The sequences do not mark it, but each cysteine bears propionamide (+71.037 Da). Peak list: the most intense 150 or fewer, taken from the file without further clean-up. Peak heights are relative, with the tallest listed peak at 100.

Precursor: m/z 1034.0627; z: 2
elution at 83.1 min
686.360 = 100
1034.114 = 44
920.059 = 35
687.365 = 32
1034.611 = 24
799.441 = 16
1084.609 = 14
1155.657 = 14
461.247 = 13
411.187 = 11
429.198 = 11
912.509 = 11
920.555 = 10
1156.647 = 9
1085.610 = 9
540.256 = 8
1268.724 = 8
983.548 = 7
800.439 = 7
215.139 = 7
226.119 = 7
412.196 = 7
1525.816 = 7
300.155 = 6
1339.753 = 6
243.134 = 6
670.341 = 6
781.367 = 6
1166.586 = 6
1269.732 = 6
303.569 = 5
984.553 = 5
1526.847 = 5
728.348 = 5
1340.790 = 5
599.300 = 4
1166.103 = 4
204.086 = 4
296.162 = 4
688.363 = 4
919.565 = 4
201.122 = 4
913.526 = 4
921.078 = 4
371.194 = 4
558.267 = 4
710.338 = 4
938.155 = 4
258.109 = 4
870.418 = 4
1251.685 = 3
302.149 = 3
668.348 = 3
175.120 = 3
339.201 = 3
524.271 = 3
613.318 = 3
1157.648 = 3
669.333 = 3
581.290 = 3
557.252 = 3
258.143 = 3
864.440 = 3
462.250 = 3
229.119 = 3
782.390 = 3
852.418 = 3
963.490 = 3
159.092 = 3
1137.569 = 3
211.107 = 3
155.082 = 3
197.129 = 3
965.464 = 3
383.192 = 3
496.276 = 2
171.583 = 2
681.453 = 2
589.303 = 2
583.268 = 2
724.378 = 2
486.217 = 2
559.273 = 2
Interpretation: EIADLGEALATAIIPQWQK
Chance of being right: 99%
Theoretical neutral mass: 2066.1048 Da; Precursor mass error: +2.9 ppm; Backbone bonds with an ion: 14 of 18; Neutral mass: 2066.111 Da
Assignments: 159.092 = W immonium, 201.122 = internal-DL-CO, 215.139 = a2, 226.119 = internal-PQ, 229.119 = internal-DL, 243.134 = b2, 258.109 = internal-GEA, 258.143 = y2-NH3, 296.162 = b3-H2O, 300.155 = internal-IAD, 339.201 = internal-IPQ, 411.187 = b4-H2O, 412.196 = internal-PQW, 429.198 = b4, 461.247 = y3, 462.250 = y3 isotope, 524.271 = b5-H2O, 540.256 = internal-PQWQ, 581.290 = b6-H2O, 589.303 = y4, 599.300 = b6, 669.333 = y5-NH3, 686.360 = y5, 687.365 = y5 isotope, 688.363 = y5 2nd isotope, 710.338 = b7-H2O, 728.348 = b7, 781.367 = b8-H2O, 799.441 = y6, 800.439 = y6 isotope, 912.509 = y7, 983.548 = y8, 984.553 = y8 isotope, 1084.609 = y9, 1085.610 = y9 isotope, 1137.569 = b12-H2O, 1155.657 = y10, 1251.685 = y11-NH3, 1268.724 = y11, 1269.732 = y11 isotope, 1339.753 = y12, 1525.816 = y14

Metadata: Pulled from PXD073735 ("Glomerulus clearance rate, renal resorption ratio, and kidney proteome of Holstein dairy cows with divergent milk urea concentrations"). The sample comes from Bos taurus. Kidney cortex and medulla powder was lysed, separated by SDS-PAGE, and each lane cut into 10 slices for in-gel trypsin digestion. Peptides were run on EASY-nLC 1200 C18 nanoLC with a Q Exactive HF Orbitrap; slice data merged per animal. Experimental condition: strain: German Holstein; material: kidney cortex and medulla; medium: total mixed ration, 15% crude protein. Digested with trypsin. The spectra were recorded on Q Exactive HF.